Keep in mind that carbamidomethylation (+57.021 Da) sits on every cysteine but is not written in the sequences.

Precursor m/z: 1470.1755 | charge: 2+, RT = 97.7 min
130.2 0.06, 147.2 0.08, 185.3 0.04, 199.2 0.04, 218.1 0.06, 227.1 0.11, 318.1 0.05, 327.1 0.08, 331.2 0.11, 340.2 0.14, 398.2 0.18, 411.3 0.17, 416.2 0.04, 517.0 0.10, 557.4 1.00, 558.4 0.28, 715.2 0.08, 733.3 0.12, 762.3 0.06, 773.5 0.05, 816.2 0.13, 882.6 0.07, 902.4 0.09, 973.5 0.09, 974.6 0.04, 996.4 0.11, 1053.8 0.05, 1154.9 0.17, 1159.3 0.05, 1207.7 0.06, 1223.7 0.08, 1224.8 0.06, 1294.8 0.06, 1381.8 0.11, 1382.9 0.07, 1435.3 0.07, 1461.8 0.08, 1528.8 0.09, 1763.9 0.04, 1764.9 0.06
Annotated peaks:
147.2: y1+
218.1: y2+
331.2: y3+
557.4: y5+
773.5: y7+
902.4: y8+
973.5: y9+
1223.7: y11+
1294.8: y12+
1381.8: y13+
1528.8: y14+
996.4: y18++
1053.8: y19++
1154.9: y21++
416.2: b5+
733.3: b8+
130.2: y1-NH3+
227.1: b3-NH3+
327.1: b4-H2O+
398.2: b5-H2O+
715.2: b8-H2O+
816.2: b9-H2O+
558.4: y5+ 13C
974.6: y9+ 13C
1224.8: y11+ 13C
1382.9: y13+ 13C
Proposed sequence: [Formyl]-SAGTATDTTDLDSFFSAHLAETDPEIAK (fairly confident, 85%)
Mods: formylation on the N-terminus | Mass error: +0.3 ppm | Share of listed intensity explained: 77% | Bond coverage: 16 of 27 | Observed mass: 2938.336 Da | Order taken from the database: S1-A5, T6-D7, L11-F14, H18-L19, T22-D23, P24-E25

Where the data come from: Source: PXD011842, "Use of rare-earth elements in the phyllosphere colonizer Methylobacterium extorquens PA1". Species: Methylorubrum extorquens PA1. Experimental condition: strain: PA1; material: bacterial cells. Cleavage enzyme: trypsin. The fragmentation method was HCD, and the measurements were made on Orbitrap Fusion. Expect fragment mass errors of up to 0.5 m/z.